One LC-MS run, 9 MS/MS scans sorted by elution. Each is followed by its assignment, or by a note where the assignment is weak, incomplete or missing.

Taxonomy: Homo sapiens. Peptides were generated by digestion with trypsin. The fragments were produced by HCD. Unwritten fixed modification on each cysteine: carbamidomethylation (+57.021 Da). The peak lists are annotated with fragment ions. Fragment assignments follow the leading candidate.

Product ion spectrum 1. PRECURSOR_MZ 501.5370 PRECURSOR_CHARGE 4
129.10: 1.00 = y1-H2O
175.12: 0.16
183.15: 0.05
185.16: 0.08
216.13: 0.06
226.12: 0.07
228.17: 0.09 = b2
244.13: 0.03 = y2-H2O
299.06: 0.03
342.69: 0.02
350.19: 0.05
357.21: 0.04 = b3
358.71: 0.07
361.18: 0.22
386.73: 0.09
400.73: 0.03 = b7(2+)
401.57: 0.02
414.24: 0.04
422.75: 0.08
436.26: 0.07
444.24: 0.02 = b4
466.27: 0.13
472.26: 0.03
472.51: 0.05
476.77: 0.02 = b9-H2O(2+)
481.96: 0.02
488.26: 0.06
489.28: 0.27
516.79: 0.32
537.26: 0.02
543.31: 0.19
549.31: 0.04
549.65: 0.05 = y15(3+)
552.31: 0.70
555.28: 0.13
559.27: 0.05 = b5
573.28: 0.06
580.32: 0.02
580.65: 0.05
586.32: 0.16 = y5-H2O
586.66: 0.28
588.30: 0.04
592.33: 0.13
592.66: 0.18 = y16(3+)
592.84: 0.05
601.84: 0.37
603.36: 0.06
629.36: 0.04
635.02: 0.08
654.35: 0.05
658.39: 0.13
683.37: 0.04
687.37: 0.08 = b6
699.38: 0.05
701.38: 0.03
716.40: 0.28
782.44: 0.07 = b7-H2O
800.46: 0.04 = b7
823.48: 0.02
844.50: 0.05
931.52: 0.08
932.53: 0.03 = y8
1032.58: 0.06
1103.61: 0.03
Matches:
1) VKESDKLVATSKITLQDK - highly likely, 90%
Monoisotopic mass: 2002.1310 Da

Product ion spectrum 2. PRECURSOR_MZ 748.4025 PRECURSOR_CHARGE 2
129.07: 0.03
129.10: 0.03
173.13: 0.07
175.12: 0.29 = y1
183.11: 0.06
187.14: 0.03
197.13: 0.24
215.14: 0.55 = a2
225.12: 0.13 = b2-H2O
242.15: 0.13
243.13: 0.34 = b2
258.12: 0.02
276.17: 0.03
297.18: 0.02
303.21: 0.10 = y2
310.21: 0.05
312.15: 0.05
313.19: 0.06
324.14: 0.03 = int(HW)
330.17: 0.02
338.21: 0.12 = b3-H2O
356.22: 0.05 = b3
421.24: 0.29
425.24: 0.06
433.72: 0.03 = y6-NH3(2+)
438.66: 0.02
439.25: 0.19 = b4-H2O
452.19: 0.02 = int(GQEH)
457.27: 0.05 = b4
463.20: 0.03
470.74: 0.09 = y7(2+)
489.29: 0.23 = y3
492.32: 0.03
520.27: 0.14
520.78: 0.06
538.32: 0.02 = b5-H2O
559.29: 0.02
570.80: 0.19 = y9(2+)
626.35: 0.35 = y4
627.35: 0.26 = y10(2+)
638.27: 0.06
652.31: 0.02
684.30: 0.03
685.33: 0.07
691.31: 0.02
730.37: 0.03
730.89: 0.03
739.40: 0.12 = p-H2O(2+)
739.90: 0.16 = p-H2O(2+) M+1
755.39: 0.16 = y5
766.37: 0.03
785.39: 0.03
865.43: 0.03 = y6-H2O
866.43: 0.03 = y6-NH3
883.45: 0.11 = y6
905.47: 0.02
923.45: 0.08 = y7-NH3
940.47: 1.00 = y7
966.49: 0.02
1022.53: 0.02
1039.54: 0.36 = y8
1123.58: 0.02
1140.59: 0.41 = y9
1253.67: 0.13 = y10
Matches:
1) ELLTVGQEHWKR - almost certain, 99%
Monoisotopic mass: 1494.7943 Da

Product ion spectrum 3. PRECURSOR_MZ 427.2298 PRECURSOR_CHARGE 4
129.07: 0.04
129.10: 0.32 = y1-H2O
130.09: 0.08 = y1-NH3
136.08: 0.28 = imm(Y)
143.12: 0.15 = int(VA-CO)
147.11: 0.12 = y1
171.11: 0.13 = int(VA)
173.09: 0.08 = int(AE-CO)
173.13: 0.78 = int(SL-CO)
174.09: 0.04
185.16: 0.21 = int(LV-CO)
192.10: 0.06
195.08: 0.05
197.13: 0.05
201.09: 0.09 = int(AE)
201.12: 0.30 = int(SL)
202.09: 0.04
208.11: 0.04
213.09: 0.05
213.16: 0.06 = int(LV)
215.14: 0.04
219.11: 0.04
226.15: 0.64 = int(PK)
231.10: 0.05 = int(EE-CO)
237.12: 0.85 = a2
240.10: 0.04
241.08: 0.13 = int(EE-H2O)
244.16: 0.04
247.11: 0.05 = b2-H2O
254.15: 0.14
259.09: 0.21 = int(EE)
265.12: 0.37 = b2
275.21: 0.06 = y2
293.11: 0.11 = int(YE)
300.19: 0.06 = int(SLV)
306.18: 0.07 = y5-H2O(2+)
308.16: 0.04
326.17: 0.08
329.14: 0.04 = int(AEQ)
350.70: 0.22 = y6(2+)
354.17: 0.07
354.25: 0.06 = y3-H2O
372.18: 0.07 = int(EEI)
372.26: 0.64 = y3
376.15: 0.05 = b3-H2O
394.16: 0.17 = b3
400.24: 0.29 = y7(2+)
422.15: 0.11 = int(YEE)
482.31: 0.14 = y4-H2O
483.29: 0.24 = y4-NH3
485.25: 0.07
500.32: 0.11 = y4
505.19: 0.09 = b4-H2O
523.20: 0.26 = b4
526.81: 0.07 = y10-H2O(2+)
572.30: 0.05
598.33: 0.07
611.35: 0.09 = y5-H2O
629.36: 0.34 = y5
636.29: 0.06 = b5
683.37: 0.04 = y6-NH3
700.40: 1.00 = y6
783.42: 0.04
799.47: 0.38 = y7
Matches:
1) TYEEIASLVAEQPKK - almost certain, 99%
Monoisotopic mass: 1704.8934 Da

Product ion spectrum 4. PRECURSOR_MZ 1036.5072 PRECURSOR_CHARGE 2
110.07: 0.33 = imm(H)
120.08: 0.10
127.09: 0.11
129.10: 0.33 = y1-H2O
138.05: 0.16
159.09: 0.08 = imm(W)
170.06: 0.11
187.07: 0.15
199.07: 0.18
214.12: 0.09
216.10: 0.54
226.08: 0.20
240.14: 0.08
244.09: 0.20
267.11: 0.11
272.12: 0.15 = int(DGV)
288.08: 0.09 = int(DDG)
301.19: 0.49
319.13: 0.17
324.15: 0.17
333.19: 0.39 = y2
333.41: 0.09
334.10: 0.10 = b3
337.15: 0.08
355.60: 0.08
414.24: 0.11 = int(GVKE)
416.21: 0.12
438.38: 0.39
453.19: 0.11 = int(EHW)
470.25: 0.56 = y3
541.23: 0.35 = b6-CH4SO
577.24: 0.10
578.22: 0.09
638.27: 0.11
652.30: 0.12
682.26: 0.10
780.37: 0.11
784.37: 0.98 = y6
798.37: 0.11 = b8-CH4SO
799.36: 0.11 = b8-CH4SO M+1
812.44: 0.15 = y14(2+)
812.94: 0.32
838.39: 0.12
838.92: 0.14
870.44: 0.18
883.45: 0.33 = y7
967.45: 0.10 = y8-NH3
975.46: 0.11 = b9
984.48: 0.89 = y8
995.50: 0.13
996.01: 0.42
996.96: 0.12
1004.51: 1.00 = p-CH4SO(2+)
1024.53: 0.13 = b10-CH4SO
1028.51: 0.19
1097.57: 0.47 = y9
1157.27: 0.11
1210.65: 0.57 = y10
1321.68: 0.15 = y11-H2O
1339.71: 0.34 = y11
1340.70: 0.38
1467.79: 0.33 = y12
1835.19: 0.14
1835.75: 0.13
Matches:
1) AM[Oxidation]DDGVKELLTVGQEHWK - almost certain, 98%
Monoisotopic mass: 2071.0044 Da

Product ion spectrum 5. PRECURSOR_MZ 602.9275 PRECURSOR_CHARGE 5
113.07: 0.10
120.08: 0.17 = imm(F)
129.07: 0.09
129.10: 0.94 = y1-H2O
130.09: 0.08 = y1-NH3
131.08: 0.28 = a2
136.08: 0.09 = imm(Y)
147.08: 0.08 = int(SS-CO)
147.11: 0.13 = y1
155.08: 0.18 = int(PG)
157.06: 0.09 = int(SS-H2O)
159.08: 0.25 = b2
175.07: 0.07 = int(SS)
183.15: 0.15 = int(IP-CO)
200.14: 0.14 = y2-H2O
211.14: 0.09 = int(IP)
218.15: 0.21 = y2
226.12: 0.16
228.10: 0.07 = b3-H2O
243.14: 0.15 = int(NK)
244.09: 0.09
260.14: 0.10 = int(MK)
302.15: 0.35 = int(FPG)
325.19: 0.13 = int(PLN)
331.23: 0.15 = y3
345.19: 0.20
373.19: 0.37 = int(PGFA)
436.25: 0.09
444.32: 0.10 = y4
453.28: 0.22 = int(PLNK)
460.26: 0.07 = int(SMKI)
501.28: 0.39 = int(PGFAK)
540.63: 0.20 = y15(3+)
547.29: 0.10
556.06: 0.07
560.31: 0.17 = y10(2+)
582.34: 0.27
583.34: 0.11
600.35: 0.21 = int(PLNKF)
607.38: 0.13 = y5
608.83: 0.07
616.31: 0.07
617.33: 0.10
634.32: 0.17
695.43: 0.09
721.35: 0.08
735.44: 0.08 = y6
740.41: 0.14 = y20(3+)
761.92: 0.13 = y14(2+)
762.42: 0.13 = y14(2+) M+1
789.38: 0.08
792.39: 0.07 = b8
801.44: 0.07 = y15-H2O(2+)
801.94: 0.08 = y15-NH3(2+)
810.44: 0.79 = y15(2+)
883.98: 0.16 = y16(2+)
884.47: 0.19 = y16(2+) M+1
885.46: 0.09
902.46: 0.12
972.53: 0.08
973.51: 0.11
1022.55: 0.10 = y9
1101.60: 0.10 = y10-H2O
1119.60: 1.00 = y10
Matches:
1) ASSSSMKIPLNKFPGFAKPGTEQYLLAK - highly likely, 90%
Monoisotopic mass: 3009.5998 Da

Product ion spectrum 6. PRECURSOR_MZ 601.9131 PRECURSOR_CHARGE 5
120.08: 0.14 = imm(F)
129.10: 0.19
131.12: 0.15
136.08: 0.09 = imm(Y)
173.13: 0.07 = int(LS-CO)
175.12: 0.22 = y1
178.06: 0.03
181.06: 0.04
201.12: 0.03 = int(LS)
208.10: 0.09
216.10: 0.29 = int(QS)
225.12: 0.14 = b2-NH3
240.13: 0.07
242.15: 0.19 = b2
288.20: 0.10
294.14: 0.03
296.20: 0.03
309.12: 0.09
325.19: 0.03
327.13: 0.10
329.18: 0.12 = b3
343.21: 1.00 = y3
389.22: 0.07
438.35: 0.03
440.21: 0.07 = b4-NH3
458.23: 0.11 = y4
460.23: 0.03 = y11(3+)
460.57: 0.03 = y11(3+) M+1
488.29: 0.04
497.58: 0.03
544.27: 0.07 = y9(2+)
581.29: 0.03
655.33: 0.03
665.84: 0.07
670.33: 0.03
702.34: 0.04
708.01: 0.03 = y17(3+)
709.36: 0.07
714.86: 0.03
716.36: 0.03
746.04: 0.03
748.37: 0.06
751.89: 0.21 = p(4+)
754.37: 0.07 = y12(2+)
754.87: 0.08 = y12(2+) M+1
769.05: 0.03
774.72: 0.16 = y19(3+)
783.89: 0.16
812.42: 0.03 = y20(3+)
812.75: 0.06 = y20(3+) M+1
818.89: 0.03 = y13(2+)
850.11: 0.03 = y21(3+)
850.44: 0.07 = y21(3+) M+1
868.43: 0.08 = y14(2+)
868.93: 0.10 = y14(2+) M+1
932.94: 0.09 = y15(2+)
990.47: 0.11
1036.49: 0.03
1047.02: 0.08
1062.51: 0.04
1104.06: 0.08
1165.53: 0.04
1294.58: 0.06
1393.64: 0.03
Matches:
1) LQSQLLSIEKEVEEYKNFRPDDPAR as its M+1 isotope - highly likely, 90%
Monoisotopic mass: 3003.5302 Da

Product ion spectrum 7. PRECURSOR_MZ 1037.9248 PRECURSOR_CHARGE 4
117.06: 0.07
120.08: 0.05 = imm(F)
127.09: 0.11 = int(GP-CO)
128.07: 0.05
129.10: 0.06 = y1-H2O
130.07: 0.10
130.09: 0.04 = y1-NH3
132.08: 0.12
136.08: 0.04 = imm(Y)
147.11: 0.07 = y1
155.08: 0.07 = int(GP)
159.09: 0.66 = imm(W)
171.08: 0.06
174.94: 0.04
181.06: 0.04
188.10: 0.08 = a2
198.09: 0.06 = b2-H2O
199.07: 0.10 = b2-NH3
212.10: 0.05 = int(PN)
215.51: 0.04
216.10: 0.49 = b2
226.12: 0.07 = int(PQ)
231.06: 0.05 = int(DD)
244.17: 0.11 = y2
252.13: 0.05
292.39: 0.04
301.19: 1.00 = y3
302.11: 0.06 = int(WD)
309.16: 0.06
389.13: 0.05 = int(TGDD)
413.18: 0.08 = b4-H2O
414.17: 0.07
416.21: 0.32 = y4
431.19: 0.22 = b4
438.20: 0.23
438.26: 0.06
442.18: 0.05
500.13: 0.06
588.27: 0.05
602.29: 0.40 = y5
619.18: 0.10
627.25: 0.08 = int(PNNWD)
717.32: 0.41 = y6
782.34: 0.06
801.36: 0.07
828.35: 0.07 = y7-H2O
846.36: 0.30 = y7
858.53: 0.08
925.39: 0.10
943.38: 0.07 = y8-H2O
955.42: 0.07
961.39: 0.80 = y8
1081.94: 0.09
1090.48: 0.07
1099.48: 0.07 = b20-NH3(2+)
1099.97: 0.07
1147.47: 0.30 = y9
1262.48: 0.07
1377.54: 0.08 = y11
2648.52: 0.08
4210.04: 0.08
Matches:
1) NTNTPNNWDTAFGHPQAYQGPATGDDDDWDEDWDGPK as its M+1 isotope - more likely than not, 80%

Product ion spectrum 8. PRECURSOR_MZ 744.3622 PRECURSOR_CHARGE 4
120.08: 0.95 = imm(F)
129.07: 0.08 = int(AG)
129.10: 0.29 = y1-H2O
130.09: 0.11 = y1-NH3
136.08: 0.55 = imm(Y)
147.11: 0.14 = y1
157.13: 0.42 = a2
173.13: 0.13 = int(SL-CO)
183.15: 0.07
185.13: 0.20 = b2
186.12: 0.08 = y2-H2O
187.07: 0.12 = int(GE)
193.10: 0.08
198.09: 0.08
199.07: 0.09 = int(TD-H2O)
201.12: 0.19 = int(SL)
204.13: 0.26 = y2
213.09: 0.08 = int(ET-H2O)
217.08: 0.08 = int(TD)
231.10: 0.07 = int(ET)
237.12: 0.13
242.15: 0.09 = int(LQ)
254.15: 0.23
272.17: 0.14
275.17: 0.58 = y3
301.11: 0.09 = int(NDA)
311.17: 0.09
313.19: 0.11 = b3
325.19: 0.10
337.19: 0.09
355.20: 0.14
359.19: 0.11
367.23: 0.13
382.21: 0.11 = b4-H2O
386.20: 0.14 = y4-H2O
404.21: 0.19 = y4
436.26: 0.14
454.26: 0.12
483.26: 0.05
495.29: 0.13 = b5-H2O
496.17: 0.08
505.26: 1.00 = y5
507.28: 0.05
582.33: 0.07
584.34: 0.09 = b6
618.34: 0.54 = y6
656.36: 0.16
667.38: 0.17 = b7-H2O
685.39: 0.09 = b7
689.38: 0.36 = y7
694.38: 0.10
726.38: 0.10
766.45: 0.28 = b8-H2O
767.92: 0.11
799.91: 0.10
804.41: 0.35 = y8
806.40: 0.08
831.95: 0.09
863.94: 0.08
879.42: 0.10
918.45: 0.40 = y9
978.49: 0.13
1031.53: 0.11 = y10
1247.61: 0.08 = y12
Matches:
1) ALQSLATVFSSSGYQGETDLNDAITEAGK as its M+1 isotope - highly likely, 90%
Monoisotopic mass: 2972.4251 Da

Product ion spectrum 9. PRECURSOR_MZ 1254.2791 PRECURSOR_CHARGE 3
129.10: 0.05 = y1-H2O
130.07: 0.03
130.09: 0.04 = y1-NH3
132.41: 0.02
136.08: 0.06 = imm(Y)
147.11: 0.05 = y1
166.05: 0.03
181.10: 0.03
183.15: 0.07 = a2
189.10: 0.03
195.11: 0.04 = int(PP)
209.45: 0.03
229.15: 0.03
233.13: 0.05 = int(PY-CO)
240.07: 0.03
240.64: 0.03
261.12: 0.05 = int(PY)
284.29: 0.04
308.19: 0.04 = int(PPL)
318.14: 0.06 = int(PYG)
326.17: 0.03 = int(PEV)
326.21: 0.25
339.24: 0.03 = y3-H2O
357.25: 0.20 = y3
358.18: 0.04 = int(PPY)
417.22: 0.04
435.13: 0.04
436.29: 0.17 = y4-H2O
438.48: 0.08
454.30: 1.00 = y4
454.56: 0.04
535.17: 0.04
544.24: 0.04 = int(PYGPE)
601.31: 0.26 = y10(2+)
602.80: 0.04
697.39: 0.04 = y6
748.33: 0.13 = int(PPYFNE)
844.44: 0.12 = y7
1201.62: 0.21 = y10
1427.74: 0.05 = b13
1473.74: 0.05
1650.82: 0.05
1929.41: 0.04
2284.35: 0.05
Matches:
1) LPYGPEVDIWSLGIMVIEM[Oxidation]VDGEPPYFNEPPLK - about even, 40%
2) LPYGPEVDIWSLGIM[Oxidation]VIEMVDGEPPYFNEPPLK - less likely, 20%
The site of the modification is ambiguous.